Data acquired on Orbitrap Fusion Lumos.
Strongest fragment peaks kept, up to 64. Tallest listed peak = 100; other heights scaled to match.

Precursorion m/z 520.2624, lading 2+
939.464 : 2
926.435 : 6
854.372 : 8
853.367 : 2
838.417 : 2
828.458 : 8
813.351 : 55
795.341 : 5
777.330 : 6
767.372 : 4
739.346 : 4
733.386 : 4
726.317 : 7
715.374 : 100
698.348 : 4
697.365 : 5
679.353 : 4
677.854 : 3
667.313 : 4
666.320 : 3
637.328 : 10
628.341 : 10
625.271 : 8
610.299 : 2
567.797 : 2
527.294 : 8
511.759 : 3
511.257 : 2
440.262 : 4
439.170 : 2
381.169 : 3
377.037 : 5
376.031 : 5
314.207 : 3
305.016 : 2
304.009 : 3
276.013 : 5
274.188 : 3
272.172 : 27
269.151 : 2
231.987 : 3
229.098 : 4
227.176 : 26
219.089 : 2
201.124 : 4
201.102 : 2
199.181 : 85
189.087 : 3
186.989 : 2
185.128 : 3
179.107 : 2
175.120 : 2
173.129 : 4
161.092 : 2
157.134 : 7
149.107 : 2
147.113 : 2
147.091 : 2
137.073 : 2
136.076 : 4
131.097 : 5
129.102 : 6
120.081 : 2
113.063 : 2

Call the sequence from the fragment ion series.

The 2+ precursor at m/z 520.2624 corresponds to a neutral mass of 1038.510 Da.

The y series goes from the C-terminus, and its starting value is water plus a proton (19.018):
y1 175.120: +156.102 = R
y2 272.172: +97.052 = P
y3 439.170: +166.998 = S(+79.97)
y5 625.271: +186.101 = tentatively S + V, order unknown
y6 726.317: +101.046 = T
y7 813.351: +87.034 = S
y8 926.435: +113.084 = L/I
Interval from the last y ion to the full peptide (MH+): 113.08 = L/I

b ladder from the N-terminus, baseline proton = 1.007:
b2 227.176: +226.169 = maybe L/I + L/I
b3 314.207: +87.031 = S

Partial sequence: LLST[gap 186.101]S[+79.9663]PR. L stands for leucine or isoleucine, which have the same mass.

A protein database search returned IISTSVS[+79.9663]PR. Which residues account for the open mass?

The gap of 186.101 is SV, calculated 186.100.
Peptide mass: 1038.511 Da (calculated).

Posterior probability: 0.99
Fragment assignments:
| m/z | ion |
|---|---|
| 161.092 | internal ST-CO |
| 173.129 | internal IS-CO |
| 175.120 | y1 |
| 189.087 | internal ST |
| 199.181 | a2 |
| 201.124 | internal IS |
| 227.176 | b2 |
| 272.172 | y2 |
| 314.207 | b3 |
| 439.170 | y3 |
| 440.262 | y4-H3PO4 |
| 511.257 | precursor-H2O++ |
| 511.759 | precursor-H2O++ isotope |
| 527.294 | y5-H3PO4 |
| 625.271 | y5 |
| 628.341 | y6-H3PO4 |
| 715.374 | y7-H3PO4 |
| 726.317 | y6 |
| 795.341 | y7-H2O |
| 813.351 | y7 |
| 828.458 | y8-H3PO4 |
| 926.435 | y8 |